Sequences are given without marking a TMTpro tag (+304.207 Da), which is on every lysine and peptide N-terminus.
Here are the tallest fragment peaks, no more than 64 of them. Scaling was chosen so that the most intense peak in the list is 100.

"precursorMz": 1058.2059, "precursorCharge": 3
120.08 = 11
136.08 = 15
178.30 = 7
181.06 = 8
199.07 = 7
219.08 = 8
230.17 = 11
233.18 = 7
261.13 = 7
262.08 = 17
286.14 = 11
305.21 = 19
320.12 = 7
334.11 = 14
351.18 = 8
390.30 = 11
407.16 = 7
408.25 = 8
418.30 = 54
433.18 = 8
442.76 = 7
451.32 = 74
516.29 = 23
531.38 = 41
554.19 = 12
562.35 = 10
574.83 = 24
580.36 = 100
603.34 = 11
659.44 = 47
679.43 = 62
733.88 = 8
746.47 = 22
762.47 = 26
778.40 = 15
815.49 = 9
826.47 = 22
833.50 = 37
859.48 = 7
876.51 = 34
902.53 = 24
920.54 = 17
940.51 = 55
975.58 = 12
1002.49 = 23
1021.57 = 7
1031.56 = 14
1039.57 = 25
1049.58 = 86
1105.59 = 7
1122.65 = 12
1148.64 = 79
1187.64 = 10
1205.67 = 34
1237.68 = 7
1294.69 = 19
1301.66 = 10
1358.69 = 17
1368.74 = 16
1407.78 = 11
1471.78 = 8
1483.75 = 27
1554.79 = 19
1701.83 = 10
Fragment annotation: 451.32 = y1; 580.36 = y2; 679.43 = y3; 826.47 = y4; 940.51 = y5; 1039.57 = y6; 1301.66 = y8; 1358.69 = y9; 1471.78 = y10; 418.30 = b1; 531.38 = b2; 659.44 = b3; 746.47 = b4; 833.50 = b5; 920.54 = b6; 1049.58 = b7; 1148.64 = b8; 1205.67 = b9; 1368.74 = b10; 1483.75 = b11; 1554.79 = b12; 1701.83 = b13; 562.35 = y2-H2O; 762.47 = y4-CH4SO; 876.51 = y5-CH4SO; 975.58 = y6-CH4SO; 1021.57 = y6-H2O; 1122.65 = y7-CH4SO; 1237.68 = y8-CH4SO; 1294.69 = y9-CH4SO; 1407.78 = y10-CH4SO; 815.49 = b5-H2O; 902.53 = b6-H2O; 1031.56 = b7-H2O; 390.30 = a1; 219.08 = int(AM[+15.9949]); 261.13 = int(M[+15.9949]L); 262.08 = int(NM[+15.9949]); 286.14 = int(EVG); 320.12 = int(GDF); 334.11 = int(DAM[+15.9949]); 407.16 = int(GYDA); 433.18 = int(M[+15.9949]LGD); 120.08 = immonium F; 136.08 = immonium Y; 305.21 = whole tag
Top candidate: ILQSSSEVGYDAM[+15.9949]LGDFVNM[+15.9949]VEK
ID confidence: secure, 99%
PTMs: oxidation on M13 and oxidation on M20
Elemental formula: C126[13C]14H224N28[15N]4O46S2
Share of listed intensity explained: 85%
Bonds covered: 21 of 22
Measured neutral mass: 3171.596 Da
Order not fixed by the main ion series: D16-F17

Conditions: The sample was taken from Mus musculus. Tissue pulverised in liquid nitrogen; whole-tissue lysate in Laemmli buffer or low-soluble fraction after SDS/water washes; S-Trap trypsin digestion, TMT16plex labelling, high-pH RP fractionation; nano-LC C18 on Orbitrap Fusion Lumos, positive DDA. Enzymatic digestion was performed using trypsin. Mass spectrometer used: Orbitrap Fusion Lumos.